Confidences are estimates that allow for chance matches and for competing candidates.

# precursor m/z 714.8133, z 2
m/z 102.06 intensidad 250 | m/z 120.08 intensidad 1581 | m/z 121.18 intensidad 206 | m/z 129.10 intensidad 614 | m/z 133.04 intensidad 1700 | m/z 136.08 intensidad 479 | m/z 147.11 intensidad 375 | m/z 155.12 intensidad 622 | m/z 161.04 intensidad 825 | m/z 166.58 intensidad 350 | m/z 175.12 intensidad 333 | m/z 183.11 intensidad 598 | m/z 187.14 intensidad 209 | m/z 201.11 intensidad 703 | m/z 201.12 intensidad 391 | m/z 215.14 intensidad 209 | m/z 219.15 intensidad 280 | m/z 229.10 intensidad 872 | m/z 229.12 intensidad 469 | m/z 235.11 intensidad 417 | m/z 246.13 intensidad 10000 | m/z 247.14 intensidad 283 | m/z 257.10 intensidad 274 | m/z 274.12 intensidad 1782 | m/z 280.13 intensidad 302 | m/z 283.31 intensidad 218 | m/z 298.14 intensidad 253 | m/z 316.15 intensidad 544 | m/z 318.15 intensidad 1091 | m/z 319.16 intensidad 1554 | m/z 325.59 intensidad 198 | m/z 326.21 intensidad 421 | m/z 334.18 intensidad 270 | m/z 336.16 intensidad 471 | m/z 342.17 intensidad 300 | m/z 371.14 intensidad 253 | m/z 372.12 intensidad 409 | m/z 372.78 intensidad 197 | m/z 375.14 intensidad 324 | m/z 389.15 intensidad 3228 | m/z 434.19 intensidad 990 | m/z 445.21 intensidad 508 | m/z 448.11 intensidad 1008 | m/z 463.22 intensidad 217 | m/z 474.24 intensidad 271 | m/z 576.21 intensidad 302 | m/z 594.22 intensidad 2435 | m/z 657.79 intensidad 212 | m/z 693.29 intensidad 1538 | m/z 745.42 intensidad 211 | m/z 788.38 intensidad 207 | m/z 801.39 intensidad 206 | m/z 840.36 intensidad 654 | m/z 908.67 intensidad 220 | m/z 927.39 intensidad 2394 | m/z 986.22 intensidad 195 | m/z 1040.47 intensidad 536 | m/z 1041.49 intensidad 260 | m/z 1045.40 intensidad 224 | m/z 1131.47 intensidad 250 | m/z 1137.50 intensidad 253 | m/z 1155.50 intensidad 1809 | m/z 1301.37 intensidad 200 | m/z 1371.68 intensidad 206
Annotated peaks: 147.11 -> y1 +K, 319.16 -> y3 +GD, 434.19 -> y4 +D, 594.22 -> y5 +C[+57.0215], 693.29 -> y6 +V, 840.36 -> y7 +F, 927.39 -> y8 +S, 1040.47 -> y9 +L, 1155.50 -> y10 +D, 274.12 -> b2 +C[+57.0215]I, 389.15 -> b3 +D, 129.10 -> y1-H2O, 576.21 -> y5-H2O, 371.14 -> b3-H2O, 133.04 -> a1, 246.13 -> a2, 183.11 -> internal LS-H2O, 201.12 -> internal LS, 219.15 -> internal FV-CO, 229.12 -> internal ID, 235.11 -> internal SF, 247.14 -> internal FV, 298.14 -> internal DLS-H2O, 316.15 -> internal DLS, 334.18 -> internal SFV, 375.14 -> internal VC[+57.0215]D, 448.11 -> internal C[+57.0215]DGD, 463.22 -> internal DLSF, 120.08 -> immonium F
Candidate peptides:
  C[+57.0215]IDLSFVC[+57.0215]DGDK: firm
PTMs: carbamidomethylation on C1 and carbamidomethylation on C8 | Chemical formula: C59H93N15O22S2 | Precursor mass error: +4.2 ppm | Protein: Low-density lipoprotein receptor-related protein 2 (LRP2, P98164) | Order taken from the database: C1-I2, G10-D11

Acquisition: The sample was sourced from Homo sapiens. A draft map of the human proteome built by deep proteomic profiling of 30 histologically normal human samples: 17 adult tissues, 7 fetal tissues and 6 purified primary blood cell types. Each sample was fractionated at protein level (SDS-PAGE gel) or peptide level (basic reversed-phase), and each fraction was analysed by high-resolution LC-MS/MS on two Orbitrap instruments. Recorded for this sample: clinical group: histologically normal; time: adult; material: kidney; extract: basic reversed-phase peptide fractionation; method: basic reversed-phase fractionation, LTQ Orbitrap Velos; fraction: 24. Proteolysis: trypsin. Fragmentation by HCD.